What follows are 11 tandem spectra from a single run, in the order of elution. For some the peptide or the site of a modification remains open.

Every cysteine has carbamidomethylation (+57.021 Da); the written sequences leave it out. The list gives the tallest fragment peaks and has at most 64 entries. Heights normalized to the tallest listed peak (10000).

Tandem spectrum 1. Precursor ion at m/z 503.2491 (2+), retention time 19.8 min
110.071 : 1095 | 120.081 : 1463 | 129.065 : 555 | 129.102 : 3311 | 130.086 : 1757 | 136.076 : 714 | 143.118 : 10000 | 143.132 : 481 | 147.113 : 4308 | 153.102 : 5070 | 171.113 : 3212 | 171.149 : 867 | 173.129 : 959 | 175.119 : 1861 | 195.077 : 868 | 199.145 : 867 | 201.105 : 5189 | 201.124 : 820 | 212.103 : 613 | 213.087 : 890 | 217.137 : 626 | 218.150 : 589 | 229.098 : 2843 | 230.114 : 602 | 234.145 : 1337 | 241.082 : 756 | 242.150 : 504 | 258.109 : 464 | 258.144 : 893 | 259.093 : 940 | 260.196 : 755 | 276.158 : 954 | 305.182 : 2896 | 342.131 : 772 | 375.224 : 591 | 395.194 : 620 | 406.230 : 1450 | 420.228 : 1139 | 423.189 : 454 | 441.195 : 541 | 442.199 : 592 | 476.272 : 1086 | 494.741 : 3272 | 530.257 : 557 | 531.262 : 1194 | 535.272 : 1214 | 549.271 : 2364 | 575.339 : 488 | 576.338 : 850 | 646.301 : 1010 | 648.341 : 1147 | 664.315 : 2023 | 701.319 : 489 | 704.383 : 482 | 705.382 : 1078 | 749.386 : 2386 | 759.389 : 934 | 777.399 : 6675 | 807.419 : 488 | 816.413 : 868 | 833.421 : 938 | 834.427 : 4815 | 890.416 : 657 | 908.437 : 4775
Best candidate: PMLEETASK 0.99
Bond coverage: 8 of 8
Protein: Epidermal growth factor receptor substrate 15 (Eps15, P42567)
Protein positions: 757-765
Species: Mus musculus
Residues whose order the peaks leave open: none
Fragment annotation: {"129.102": "y1-H2O", "130.086": "y1-NH3", "147.113": "y1", "201.105": "a2", "229.098": "b2", "234.145": "y2", "305.182": "y3", "406.230": "y4", "494.741": "parent-NH3^2+", "535.272": "y5", "646.301": "y6-H2O", "664.315": "y6", "701.319": "b6", "759.389": "y7-H2O", "777.399": "y7", "908.437": "y8"}

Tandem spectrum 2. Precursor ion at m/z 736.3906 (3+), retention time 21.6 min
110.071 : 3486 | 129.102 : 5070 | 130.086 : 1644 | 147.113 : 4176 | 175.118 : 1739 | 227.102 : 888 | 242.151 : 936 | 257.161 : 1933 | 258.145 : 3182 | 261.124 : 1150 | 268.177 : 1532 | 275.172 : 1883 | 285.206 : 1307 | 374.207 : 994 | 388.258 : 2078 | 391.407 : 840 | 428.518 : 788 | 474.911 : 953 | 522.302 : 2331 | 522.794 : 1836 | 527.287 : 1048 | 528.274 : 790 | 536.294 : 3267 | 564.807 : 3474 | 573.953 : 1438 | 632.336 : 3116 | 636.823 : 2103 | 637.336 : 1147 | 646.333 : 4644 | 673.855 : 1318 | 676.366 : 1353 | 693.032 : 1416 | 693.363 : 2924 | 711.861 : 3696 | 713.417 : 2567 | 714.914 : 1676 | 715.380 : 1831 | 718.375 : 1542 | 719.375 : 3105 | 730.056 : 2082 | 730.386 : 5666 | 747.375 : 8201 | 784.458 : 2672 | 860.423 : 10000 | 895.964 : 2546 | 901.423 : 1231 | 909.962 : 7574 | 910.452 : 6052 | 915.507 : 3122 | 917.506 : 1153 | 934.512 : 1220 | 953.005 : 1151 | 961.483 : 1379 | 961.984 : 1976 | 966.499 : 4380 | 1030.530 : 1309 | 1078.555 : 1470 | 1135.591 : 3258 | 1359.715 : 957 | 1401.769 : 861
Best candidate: KRPHASVGTHGYMAPEVLQK as its M+1 isotope 0.99
Bond coverage: 12 of 19
Protein: Beta-adrenergic receptor kinase 1 (Grk2, Q99MK8)
Protein positions: 345-364
Species: Mus musculus
Residues whose order the peaks leave open: P3-T9, P15-E16
Fragment annotation: {"110.071": "imm. H", "129.102": "y1-H2O", "130.086": "y1-NH3", "147.113": "y1", "227.102": "internal PE", "242.151": "internal LQ", "257.161": "y2-H2O", "258.145": "y2-NH3", "268.177": "b2-NH3", "275.172": "y2", "285.206": "b2", "388.258": "y3", "527.287": "b10-H2O^2+", "536.294": "b10^2+", "564.807": "b11^2+", "636.823": "y11^2+", "637.336": "b12-H2O^2+", "646.333": "b12^2+", "693.363": "y19^3+", "711.861": "b13^2+", "713.417": "y6", "730.056": "parent-H2O^3+", "730.386": "parent-NH3^3+", "747.375": "b14^2+", "784.458": "y7", "860.423": "b16^2+", "909.962": "b17^2+", "915.507": "y8", "917.506": "b9-NH3", "934.512": "b9", "961.483": "y18^2+", "961.984": "y18^2+ iso1", "966.499": "b18^2+", "1030.530": "b19^2+", "1078.555": "y9", "1135.591": "y10"}

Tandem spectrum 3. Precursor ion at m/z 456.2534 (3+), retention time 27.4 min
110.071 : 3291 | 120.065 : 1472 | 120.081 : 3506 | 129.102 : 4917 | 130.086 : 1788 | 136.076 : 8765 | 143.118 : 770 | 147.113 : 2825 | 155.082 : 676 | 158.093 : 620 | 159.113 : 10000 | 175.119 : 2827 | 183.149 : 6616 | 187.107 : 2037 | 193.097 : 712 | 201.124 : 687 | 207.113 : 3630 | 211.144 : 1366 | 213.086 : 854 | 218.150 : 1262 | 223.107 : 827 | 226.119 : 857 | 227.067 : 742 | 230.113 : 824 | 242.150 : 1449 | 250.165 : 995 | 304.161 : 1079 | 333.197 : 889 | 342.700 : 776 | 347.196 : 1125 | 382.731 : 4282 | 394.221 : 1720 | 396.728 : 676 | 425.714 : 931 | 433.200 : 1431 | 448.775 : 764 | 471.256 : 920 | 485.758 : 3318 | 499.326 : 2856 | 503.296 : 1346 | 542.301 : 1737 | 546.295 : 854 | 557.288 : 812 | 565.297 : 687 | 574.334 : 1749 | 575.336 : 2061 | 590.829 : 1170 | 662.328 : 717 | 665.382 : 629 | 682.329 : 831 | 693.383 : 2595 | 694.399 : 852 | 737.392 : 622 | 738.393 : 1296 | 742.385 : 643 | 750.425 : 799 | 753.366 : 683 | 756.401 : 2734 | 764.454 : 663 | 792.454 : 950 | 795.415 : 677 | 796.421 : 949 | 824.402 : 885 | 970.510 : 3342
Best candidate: SVPIGYNHPALAK 0.99
Bond coverage: 7 of 12
Protein: 4-aminobutyrate aminotransferase, mitochondrial (Abat, P61922)
Protein positions: 102-114
Species: Mus musculus
Peptide ends: one end was not made by the enzyme
Residues whose order the peaks leave open: S1-V2, G5-Y6, N7-H8, P9-L11
Fragment annotation: {"110.071": "imm. H", "129.102": "y1-H2O", "130.086": "y1-NH3", "136.076": "imm. Y", "147.113": "y1", "159.113": "a2", "187.107": "b2", "201.124": "y2-NH3", "218.150": "y2", "250.165": "y5^2+", "394.221": "y11^3+", "425.714": "b8-H2O^2+", "485.758": "y9^2+", "499.326": "y5", "542.301": "y10^2+", "590.829": "y11^2+", "682.329": "internal PIGYNH", "750.425": "y7", "970.510": "y9"}

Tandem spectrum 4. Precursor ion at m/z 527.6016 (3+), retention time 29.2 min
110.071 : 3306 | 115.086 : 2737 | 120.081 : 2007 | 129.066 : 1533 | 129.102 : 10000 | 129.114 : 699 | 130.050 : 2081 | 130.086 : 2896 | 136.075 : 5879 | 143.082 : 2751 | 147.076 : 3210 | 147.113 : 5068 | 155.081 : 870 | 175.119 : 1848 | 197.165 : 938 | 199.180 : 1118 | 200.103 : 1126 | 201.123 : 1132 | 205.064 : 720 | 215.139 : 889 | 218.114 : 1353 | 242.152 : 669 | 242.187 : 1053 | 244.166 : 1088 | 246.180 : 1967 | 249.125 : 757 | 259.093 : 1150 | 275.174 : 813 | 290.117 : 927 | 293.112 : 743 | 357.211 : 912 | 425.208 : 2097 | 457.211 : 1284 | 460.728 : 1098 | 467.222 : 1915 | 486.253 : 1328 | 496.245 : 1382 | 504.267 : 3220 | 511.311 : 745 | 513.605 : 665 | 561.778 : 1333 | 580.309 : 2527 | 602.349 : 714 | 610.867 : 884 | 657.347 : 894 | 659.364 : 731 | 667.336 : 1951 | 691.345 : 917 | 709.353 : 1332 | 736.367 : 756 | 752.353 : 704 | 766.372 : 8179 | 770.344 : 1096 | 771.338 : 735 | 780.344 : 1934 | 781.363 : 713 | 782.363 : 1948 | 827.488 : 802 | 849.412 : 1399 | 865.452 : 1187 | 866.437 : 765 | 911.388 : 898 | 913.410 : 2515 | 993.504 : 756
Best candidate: KLHDEEIQELQAQ 0.90
Bond coverage: 7 of 12
Protein: Vimentin (Vim, P20152)
Protein positions: 236-248
Species: Mus musculus
Peptide ends: one end was not made by the enzyme
Residues whose order the peaks leave open: K1-L2, H3-E6, L10-Q11
Fragment annotation: {"110.071": "imm. H", "129.066": "y1-H2O", "130.050": "y1-NH3", "147.076": "y1", "200.103": "y2-H2O", "218.114": "y2", "242.187": "b2", "561.778": "b9^2+", "709.353": "b12-NH3^2+", "752.353": "b6", "865.452": "b7", "993.504": "b8"}

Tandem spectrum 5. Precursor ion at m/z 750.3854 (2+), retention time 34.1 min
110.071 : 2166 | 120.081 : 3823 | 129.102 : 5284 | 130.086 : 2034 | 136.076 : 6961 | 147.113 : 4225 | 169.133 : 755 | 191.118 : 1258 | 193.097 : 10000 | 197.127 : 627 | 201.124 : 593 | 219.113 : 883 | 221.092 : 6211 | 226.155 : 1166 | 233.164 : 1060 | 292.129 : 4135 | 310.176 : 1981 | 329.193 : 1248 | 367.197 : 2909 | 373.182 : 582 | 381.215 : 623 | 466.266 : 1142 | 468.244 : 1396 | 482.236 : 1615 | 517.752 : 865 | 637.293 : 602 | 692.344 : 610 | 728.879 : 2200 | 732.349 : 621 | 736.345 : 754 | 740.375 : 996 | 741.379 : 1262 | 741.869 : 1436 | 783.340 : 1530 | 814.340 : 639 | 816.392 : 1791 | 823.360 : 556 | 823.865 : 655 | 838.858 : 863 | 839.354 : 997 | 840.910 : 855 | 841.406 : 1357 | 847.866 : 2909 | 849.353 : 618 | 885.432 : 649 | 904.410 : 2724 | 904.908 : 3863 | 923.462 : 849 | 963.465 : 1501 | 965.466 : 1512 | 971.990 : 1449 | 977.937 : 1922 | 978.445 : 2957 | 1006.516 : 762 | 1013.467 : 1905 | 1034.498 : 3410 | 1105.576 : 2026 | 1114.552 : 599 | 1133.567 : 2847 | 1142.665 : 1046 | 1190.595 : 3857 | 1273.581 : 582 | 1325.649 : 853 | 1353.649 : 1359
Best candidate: (+43.01)-SRVTQSNFAVGYK 0.30
Fragment annotation: {"120.081": "imm. F", "129.102": "y1-H2O", "130.086": "y1-NH3", "136.076": "imm. Y", "147.113": "y1", "310.176": "y2", "367.197": "y3", "466.266": "y4", "482.236": "b8^2+", "517.752": "b9^2+", "741.379": "parent-H2O^2+", "741.869": "parent-NH3^2+", "816.392": "b7", "963.465": "b8", "1034.498": "b9", "1105.576": "a10", "1114.552": "y10", "1133.567": "b10", "1190.595": "b11", "1325.649": "a12", "1353.649": "b12"}

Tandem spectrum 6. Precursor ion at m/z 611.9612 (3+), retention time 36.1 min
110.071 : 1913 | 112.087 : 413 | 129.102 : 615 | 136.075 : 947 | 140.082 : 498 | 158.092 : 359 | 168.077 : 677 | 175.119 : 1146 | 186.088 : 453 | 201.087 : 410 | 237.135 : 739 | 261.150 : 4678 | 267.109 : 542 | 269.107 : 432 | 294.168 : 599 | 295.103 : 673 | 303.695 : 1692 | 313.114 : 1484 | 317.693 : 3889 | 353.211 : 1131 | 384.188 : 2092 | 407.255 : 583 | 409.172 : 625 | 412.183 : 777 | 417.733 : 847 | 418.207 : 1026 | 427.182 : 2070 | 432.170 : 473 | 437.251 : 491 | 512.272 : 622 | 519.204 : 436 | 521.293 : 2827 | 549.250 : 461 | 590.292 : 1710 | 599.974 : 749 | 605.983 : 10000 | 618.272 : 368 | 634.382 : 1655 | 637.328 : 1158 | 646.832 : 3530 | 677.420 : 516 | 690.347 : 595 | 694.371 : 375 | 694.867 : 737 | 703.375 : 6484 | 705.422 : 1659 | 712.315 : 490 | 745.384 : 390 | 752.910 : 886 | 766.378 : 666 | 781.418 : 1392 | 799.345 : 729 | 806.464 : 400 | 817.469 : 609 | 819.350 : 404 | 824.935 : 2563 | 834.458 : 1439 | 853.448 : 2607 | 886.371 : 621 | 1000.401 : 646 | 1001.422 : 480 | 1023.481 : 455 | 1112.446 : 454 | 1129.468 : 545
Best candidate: RHLNLAENSSYMHVY 0.99
Bond coverage: 11 of 14
Protein: Protein kinase C and casein kinase substrate in neurons protein 1 (Pacsin1, Q61644)
Protein positions: 251-265
Species: Mus musculus
Peptide ends: one end was not made by the enzyme
Residues whose order the peaks leave open: R1-H2, H13-Y15
Fragment annotation: {"110.071": "imm. H", "112.087": "imm. R-NH3", "136.075": "imm. Y", "261.150": "b4^2+", "294.168": "b2", "317.693": "b5^2+", "353.211": "b6^2+", "407.255": "b3", "417.733": "b7^2+", "418.207": "y3", "432.170": "internal YMH", "519.204": "internal SYMH", "521.293": "b4", "549.250": "y4", "634.382": "b5", "677.420": "a6", "705.422": "b6", "712.315": "y5", "799.345": "y6", "806.464": "a7", "834.458": "b7", "886.371": "y7", "1000.401": "y8", "1112.446": "y9-NH3", "1129.468": "y9"}

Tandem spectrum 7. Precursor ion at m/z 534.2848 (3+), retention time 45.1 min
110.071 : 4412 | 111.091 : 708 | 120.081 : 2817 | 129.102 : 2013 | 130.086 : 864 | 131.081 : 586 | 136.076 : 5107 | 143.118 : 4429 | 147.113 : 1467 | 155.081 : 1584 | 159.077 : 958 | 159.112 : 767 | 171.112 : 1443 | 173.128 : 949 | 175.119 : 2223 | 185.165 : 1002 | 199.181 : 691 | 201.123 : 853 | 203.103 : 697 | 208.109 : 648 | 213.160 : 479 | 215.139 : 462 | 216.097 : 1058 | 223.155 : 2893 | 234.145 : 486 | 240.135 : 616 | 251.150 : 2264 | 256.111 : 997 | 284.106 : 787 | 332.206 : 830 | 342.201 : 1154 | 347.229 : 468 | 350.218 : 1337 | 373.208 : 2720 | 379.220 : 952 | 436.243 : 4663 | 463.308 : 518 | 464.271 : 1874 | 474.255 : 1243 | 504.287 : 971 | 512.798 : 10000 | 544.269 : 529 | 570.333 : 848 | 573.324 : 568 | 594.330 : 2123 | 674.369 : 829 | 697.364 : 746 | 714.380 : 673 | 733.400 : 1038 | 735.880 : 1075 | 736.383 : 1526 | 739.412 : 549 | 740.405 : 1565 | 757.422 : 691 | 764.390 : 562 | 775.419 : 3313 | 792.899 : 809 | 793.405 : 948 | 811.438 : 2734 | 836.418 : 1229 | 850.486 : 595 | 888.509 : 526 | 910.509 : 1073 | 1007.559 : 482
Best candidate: AAVQAAEVKVDGSEPK as its M+2 isotope 0.30; FLGSGGFIGYAPSLSK 0.15
The fragments do not clearly separate these candidates.
Fragment annotation (best match): {"129.102": "y1-H2O", "130.086": "y1-NH3", "147.113": "y1", "373.208": "y3", "740.405": "b8", "764.390": "y15^2+", "850.486": "b9-H2O"}

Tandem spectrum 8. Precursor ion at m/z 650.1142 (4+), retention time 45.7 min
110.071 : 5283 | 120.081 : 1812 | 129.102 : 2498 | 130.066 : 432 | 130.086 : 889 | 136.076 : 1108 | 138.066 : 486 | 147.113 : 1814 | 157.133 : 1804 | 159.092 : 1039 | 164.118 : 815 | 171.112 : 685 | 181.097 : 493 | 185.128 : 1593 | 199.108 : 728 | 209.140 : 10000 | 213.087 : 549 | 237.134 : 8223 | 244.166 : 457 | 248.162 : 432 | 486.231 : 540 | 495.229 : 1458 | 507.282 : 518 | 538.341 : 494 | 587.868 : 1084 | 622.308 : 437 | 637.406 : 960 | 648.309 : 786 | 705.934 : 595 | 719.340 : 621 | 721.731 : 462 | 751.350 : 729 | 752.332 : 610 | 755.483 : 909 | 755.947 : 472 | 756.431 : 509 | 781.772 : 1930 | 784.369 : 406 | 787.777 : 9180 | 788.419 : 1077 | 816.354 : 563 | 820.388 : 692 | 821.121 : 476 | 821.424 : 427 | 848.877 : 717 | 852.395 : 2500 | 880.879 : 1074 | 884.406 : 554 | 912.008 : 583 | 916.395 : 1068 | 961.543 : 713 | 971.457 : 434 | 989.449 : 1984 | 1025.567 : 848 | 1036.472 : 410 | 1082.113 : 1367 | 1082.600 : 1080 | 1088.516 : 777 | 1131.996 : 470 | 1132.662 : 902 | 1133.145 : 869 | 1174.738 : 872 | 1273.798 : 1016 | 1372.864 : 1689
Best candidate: HVPTLQVLRPGLVVVHTEDGTTTK 0.99
Bond coverage: 14 of 23
Protein: ATP synthase F(1) complex subunit delta, mitochondrial (Atp5f1d, Q9D3D9)
Protein positions: 73-96
Species: Mus musculus
Peptide ends: one end was not made by the enzyme
Residues whose order the peaks leave open: H1-V2, P3-T4, L8-V13, G20-T22
Fragment annotation: {"110.071": "imm. H", "129.102": "y1-H2O", "130.086": "y1-NH3", "147.113": "y1", "171.112": "internal GL", "181.097": "internal PT-H2O", "199.108": "internal PT", "209.140": "a2", "237.134": "b2", "248.162": "y2", "486.231": "y9-H2O^2+", "495.229": "y9^2+", "507.282": "y5", "622.308": "y6", "705.934": "b13^2+", "721.731": "y20^3+", "751.350": "y7", "787.777": "y22^3+", "852.395": "y8", "912.008": "y17^2+", "961.543": "y18^2+", "971.457": "y9-H2O", "989.449": "y9", "1025.567": "y19^2+", "1082.113": "y20^2+", "1088.516": "y10"}

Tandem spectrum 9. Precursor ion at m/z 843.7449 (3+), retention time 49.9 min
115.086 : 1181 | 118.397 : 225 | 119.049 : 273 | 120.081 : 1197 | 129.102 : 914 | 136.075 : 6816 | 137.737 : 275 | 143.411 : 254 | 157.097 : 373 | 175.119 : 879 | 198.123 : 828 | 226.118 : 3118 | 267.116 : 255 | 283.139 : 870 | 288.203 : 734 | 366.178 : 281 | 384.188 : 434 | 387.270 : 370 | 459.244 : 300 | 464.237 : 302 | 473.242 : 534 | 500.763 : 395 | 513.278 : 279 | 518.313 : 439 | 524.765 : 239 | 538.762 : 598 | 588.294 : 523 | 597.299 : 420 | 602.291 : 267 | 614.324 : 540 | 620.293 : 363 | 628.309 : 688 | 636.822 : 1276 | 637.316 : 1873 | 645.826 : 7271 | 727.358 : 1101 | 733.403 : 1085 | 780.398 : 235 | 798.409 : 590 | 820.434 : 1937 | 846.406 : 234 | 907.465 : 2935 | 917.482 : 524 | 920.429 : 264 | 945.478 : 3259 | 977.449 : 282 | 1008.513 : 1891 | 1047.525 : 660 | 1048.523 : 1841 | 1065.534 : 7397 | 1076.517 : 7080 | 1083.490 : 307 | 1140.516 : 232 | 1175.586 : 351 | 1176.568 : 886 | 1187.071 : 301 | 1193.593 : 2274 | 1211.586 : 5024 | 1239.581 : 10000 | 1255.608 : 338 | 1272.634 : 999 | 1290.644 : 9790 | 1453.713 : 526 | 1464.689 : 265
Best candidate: no confident match

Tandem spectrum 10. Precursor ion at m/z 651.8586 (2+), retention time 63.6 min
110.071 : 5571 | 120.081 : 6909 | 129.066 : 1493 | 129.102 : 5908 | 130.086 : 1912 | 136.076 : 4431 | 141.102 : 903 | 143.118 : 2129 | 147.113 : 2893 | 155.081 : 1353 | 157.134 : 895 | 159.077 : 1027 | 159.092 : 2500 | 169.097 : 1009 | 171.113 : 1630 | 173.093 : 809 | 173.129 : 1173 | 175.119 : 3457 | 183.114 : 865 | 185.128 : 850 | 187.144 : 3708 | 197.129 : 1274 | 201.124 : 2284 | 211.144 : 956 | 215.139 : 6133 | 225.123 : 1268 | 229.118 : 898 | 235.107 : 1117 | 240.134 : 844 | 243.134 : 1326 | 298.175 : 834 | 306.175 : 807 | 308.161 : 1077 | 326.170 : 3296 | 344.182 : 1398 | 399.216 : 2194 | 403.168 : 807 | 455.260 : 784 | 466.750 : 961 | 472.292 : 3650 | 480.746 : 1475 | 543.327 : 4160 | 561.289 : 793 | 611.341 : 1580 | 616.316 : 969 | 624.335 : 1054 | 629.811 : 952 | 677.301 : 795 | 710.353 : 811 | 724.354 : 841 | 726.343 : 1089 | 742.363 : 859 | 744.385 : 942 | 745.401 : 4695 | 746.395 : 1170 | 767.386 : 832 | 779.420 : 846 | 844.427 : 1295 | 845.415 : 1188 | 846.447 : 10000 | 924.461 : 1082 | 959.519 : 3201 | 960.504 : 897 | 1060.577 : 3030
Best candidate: ELTITW(+15.99)APLSR 0.75
Fragment annotation: {"159.092": "imm. W", "175.119": "y1", "215.139": "a2", "225.123": "b2-H2O", "243.134": "b2", "298.175": "internal PLS", "326.170": "b3-H2O", "344.182": "b3", "455.260": "y4-NH3", "472.292": "y4", "543.327": "y5", "745.401": "y6", "846.447": "y7", "1060.577": "y9"}

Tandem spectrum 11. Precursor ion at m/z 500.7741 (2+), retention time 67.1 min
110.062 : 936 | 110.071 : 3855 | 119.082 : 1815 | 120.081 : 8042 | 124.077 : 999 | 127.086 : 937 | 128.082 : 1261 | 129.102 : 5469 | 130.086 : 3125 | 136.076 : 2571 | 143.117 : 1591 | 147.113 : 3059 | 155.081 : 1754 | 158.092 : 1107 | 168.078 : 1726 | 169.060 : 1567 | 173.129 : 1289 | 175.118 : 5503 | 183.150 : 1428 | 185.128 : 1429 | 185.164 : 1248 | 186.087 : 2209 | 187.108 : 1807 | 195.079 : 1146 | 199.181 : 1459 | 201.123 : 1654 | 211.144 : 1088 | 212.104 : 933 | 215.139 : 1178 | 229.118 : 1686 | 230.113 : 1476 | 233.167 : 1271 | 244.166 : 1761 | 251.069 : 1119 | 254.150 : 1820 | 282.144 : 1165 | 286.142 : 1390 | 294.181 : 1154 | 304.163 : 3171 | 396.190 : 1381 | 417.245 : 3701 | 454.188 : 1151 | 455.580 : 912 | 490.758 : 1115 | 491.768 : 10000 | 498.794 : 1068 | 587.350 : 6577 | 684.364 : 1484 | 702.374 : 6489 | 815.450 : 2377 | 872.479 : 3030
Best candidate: QGLDGLLER 0.99
Bond coverage: 7 of 8
Protein: Fructose-bisphosphate aldolase C (Aldoc, P05063)
Protein positions: 126-134
Species: Mus musculus
Peptide ends: one end was not made by the enzyme
Residues whose order the peaks leave open: G5-L6
Fragment annotation: {"158.092": "a2", "168.078": "b2-H2O", "169.060": "b2-NH3", "175.118": "y1", "186.087": "b2", "201.123": "internal LD-CO", "229.118": "internal LD", "282.144": "b3-NH3", "286.142": "internal GLD", "294.181": "y5^2+", "304.163": "y2", "396.190": "b4-H2O", "417.245": "y3", "454.188": "b5-NH3", "491.768": "parent-H2O^2+", "587.350": "y5", "684.364": "y6-H2O", "702.374": "y6", "815.450": "y7", "872.479": "y8"}

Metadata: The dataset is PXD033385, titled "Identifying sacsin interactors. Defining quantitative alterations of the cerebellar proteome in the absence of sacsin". Species in the dataset: Homo sapiens and Mus musculus. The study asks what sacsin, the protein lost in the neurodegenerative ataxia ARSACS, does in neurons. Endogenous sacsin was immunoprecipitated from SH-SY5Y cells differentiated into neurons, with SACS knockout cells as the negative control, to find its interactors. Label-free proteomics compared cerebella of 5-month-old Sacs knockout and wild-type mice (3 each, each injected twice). Mouse cerebellum lysed in 8 M urea, in-solution trypsin digestion, label-free nLC-ESI-MS/MS on Orbitrap Exploris 480; sacsin immunoprecipitation eluates from differentiated SH-SY5Y cells analysed on Q Exactive HF. Sample details: strain: C57BL/6; material: cerebellum; genotype: Sacs knockout; extract: whole tissue lysate (8 M urea); method: Orbitrap Exploris 480. The digestion used trypsin. Fragmentation was done with HCD.